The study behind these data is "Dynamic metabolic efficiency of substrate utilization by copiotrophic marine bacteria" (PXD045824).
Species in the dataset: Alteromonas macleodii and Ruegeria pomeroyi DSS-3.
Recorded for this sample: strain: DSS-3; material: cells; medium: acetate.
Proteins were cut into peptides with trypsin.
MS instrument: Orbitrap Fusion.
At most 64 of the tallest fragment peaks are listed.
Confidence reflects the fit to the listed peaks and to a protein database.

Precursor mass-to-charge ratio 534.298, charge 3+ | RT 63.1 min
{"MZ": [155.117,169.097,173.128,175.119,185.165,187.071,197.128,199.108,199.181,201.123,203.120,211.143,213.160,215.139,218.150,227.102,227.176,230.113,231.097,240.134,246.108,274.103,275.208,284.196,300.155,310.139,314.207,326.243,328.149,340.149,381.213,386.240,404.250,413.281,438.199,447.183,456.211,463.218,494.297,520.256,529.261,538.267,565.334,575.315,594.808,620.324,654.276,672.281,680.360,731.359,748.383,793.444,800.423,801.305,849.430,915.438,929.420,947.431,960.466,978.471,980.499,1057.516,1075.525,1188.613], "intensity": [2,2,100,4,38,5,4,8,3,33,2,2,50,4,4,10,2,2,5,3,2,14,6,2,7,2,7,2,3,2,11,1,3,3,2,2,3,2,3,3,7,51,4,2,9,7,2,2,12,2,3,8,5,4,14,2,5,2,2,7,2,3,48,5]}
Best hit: TVIVIPETQSEEKK [99%]
Modifications: none
Theoretical neutral mass: 1599.8720 Da
Explained intensity: 77%
Cleavages seen: 10 of 13
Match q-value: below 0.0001
Measured neutral mass: 1599.872 Da
Peak identities:
a2	173.13
y9++	538.27
internal VI	213.16
y9	1075.53
internal VI-CO	185.17
b2	201.12
y7	849.43
internal PE	227.10
y10++	594.81
internal PE-CO	199.11
y9-H2O++	529.26
b3	314.21
y5	620.32
y8	978.47
y2	275.21
y10	1188.61
internal ET	231.10
y9-H2O	1057.52
internal PET	328.15
internal PETQ	456.21
y6	748.38
y3	404.25
internal PETQSE	672.28
internal IVI	326.24
internal PET-H2O	310.14
y6-NH3	731.36
internal TQ	230.11
y8-H2O	960.47
internal IP	211.14
y3-H2O	386.24
Probably co-isolated: SGEIDAIYAK, 2+, precursor 533.77. Ions: y2 218.15, b3 274.10, y3 381.21, y4 494.30, y5 565.33, y6 680.36, y7 793.44